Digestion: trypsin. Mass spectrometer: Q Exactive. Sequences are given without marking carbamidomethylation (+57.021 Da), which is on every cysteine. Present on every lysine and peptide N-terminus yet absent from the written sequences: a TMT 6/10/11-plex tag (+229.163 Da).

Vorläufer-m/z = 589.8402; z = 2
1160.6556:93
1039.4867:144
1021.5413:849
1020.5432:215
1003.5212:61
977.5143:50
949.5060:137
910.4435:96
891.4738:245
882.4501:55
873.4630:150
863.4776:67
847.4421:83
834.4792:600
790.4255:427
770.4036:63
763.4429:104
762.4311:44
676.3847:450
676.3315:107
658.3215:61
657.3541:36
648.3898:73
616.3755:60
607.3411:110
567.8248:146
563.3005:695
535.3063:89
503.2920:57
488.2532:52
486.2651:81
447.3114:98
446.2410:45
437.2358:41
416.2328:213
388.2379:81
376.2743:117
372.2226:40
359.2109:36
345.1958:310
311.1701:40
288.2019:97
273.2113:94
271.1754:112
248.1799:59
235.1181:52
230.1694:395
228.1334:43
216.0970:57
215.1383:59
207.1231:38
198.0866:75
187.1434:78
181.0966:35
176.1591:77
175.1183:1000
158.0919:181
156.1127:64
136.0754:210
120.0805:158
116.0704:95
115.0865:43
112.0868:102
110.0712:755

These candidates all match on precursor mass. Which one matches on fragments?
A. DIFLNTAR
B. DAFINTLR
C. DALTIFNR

Option B, DAFINTLR.

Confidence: 0.99
What each peak is: 112.0868 is immonium R-NH3; 120.0805 is immonium F; 158.0919 is y1-NH3; 175.1183 is y1; 187.1434 is int(TL-CO); 198.0866 is int(NT-H2O); 215.1383 is int(TL); 216.0970 is int(NT); 228.1334 is int(IN); 230.1694 is tag ion; 271.1754 is y2-NH3; 288.2019 is y2; 345.1958 is b1; 372.2226 is y3-NH3; 388.2379 is a2; 416.2328 is b2; 446.2410 is int(AFIN); 486.2651 is y4-NH3; 503.2920 is y4; 535.3063 is a3; 563.3005 is b3; 616.3755 is y5; 648.3898 is a4; 676.3847 is b4; 762.4311 is a5; 763.4429 is y6; 790.4255 is b5; 834.4792 is y7; 863.4776 is a6; 873.4630 is b6-H2O; 891.4738 is b6